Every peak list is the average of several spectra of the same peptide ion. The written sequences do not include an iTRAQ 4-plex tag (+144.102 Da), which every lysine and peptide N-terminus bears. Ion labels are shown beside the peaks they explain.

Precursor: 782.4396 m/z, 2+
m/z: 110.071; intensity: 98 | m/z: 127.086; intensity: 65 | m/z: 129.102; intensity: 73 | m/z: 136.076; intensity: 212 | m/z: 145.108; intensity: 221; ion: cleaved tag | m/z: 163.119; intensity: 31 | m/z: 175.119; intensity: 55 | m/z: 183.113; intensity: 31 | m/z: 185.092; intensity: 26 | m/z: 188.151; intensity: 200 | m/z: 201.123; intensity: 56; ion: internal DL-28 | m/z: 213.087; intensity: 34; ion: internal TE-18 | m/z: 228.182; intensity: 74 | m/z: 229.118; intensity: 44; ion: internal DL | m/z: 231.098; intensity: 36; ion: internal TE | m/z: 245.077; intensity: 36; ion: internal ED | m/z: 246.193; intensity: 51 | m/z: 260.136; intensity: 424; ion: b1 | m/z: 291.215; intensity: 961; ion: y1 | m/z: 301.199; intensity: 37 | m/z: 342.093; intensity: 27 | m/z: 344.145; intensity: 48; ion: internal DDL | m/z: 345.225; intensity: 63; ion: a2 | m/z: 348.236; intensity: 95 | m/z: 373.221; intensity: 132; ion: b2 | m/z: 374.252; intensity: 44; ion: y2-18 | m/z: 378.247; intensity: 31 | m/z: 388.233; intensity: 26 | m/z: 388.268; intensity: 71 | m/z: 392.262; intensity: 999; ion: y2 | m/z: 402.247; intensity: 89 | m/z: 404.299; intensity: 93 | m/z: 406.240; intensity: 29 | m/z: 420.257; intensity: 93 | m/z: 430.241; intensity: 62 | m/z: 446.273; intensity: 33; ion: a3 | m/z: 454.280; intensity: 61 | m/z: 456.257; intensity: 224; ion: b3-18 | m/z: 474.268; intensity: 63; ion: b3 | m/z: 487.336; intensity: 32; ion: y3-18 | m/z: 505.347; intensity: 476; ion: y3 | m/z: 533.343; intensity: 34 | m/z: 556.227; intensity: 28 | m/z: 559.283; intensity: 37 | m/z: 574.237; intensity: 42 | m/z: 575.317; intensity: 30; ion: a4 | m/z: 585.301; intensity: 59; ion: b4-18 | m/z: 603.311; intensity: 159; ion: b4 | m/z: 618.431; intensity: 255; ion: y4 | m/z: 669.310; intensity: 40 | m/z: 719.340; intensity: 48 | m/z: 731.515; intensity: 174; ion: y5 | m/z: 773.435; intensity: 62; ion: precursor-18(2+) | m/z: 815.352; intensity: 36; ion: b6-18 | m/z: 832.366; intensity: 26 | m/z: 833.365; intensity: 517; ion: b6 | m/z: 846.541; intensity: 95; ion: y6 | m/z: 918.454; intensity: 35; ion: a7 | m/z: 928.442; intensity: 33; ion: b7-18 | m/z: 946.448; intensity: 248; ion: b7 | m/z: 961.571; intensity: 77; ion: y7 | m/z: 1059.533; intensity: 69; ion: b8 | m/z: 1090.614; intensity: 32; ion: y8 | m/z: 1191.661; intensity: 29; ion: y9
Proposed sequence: DLTEDDLLITK (near certain, 99%)
Formula: C63[13C]6H118N14[15N]2O24
Matched intensity: 76%
Backbone bonds with an ion: 10 of 10
Order not shown by the fragments: none

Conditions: In terms of species, the sample is from Plasmodium falciparum. The method of fragmentation was HCD.